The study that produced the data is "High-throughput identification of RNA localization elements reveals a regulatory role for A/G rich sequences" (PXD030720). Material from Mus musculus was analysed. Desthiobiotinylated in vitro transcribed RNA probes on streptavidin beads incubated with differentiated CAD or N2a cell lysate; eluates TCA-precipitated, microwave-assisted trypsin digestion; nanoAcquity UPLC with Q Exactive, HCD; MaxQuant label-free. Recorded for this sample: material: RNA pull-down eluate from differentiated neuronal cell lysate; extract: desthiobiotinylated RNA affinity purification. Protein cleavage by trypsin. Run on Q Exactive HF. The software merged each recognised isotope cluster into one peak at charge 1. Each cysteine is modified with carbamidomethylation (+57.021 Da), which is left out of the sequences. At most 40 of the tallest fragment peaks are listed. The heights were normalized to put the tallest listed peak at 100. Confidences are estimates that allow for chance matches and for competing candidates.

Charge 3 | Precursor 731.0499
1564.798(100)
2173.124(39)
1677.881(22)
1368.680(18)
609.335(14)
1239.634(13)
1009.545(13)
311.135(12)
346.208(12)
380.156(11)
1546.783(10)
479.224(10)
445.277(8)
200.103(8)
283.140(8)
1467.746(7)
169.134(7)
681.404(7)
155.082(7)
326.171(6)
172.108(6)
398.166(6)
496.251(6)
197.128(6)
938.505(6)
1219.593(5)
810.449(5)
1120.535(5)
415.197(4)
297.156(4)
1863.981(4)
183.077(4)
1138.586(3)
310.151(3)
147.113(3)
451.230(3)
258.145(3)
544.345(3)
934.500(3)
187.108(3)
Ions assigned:
147.113 → y1
169.134 → internal-PV-28
172.108 → a2
183.077 → b2-17
187.108 → internal-SV
197.128 → internal-PV
200.103 → b2
258.145 → y2-17
310.151 → b4-18
311.135 → b4-17
326.171 → internal-PVE
346.208 → y3
398.166 → b5-17
415.197 → b5
445.277 → y4
496.251 → b6-18
544.345 → y5
609.335 → b7-18
681.404 → y6
810.449 → y7
934.500 → b10-18
938.505 → y8
1009.545 → y9
1138.586 → y10
1239.634 → y11
1368.680 → y12
1467.746 → y13
1546.783 → y14-18
1564.798 → y14
1677.881 → y15
1863.981 → y17
Candidates, best first:
- QAGASVLPVETEAQEHVVAQK	99%
Formula: C94H155N27O33
Intensity explained: 78%
Backbone bonds with an ion: 17 of 20
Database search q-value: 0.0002
Protein: Band 4.1-like protein 2 (Epb41l2, O70318)
Location: 785-805
Protein's organism: Mus musculus
Neutral mass: 2190.128 Da